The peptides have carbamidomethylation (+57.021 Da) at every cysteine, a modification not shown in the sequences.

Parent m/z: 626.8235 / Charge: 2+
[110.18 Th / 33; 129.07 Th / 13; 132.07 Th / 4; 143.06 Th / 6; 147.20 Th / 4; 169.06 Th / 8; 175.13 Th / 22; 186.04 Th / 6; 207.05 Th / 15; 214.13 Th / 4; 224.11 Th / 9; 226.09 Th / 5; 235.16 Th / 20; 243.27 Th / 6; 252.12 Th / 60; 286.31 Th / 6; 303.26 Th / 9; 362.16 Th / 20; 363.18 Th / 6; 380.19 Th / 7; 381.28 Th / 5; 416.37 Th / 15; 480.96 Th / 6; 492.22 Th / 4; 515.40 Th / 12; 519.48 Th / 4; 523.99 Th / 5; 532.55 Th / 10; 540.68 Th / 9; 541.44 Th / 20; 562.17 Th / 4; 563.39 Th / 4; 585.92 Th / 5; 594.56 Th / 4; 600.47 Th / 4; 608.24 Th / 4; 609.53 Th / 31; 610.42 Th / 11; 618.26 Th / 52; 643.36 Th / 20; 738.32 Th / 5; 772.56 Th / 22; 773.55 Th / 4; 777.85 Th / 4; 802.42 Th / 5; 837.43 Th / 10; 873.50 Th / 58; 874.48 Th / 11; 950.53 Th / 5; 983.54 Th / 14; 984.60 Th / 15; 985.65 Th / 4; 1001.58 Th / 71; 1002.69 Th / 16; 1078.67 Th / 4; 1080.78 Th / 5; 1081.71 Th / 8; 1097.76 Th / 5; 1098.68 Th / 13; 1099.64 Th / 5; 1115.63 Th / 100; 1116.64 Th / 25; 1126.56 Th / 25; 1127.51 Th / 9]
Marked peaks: 175.13 y1 +R | 303.26 y2 +Q | 416.37 y3 +I | 515.40 y4 +V | 643.36 y5 +Q | 772.56 y6 +E | 873.50 y7 +T | 1001.58 y8 +Q | 1115.63 y9 +N | 252.12 b2 +HN | 380.19 b3 +Q | 738.32 b6 +TEQ | 837.43 b7 +V | 950.53 b8 +I | 1078.67 b9 +Q | 983.54 y8-H2O | 984.60 y8-NH3 | 1098.68 y9-NH3 | 235.16 b2-NH3 | 362.16 b3-H2O | 224.11 a2 | 618.26 p-H2O^2 | 773.55 y6+i | 874.48 y7+i | 985.65 y8-NH3+i | 1002.69 y8+i | 1099.64 y9-NH3+i | 1116.64 y9+i
Peptide call: HNQTEQVIQR (secure)
Formula: C51H85N19O18
Precursor error: +0.4 ppm
Bond coverage: 9 of 9
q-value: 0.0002
Precursor neutral mass: 1251.632 Da
Residues the ladder does not order: none

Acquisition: The biological source of the sample is Buchnera aphidicola str. APS (Acyrthosiphon pisum). Buchnera cells isolated from pea aphids, lysed (lysozyme, EDTA, Triton, DNase), pH 10, 5000g spins, 30,000g pellet in TET buffer; SDS-PAGE bands excised; C18 nanoLC-MS/MS on Orbitrap Fusion, HCD; SEQUEST/Proteome Discoverer. Recorded for this sample: strain: APS (symbiont of Acyrthosiphon pisum); material: Buchnera cells isolated from pea aphids; host: Acyrthosiphon pisum line LSR1, 4th instar. Digestion: trypsin. Data acquired on Orbitrap Fusion. MS2 resolution: low (0.5 m/z tolerance).